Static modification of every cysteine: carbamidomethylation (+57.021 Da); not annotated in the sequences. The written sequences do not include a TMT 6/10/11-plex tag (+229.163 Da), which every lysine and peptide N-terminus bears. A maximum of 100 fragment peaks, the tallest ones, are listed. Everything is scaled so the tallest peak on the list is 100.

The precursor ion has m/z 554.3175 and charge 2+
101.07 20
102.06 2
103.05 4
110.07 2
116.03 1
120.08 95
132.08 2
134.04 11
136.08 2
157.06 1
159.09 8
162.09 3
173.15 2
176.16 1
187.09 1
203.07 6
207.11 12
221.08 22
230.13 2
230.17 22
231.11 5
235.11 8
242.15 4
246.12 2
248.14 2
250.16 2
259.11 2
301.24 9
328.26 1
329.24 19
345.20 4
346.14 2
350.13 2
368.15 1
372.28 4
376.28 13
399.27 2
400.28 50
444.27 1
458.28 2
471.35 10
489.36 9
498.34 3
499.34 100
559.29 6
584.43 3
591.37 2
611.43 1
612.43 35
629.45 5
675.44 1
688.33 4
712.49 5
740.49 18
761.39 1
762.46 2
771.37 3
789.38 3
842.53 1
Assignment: VAVIQFSD
Confidence: secure, 99%
Modifications: only the fixed ones; Calculated monoisotopic mass: 1106.6175 Da; Cleavages seen: 7 of 7; From protein: Collagen alpha-3(VI) chain (COL6A3, P12111); Location: 1271-1278; Precursor neutral mass: 1106.620 Da; Cleavage: one end was not made by the enzyme; Order not fixed by the main ion series: none
Assignments: immonium Q = 101.07, y_1-H2O = 116.03, immonium F = 120.08, y_1 = 134.04, y_2-H2O = 203.07, internal-FS-CO = 207.11, y_2 = 221.08, cleaved tag = 230.17, internal-FS = 235.11, internal-IQ = 242.15, a_1 = 301.24, b_1 = 329.24, y_3-H2O = 350.13, y_3 = 368.15, a_2 = 372.28, b_2 = 400.28, a_3 = 471.35, b_3 = 499.34, a_4 = 584.43, b_4 = 612.43, a_5 = 712.49, b_5 = 740.49, y_7-H2O = 761.39

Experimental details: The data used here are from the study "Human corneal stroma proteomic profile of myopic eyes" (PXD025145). Source species: Homo sapiens. Conditions of this sample: run type: fraction series; material: corneal stroma tissue (surgical lenticule); clinical group: myopia; tmt channels: low myopia (3 pools) and high myopia (3 pools); fraction: fraction 8. Enzyme used for proteolysis: trypsin. Fragmentation: HCD; instrument: Q Exactive.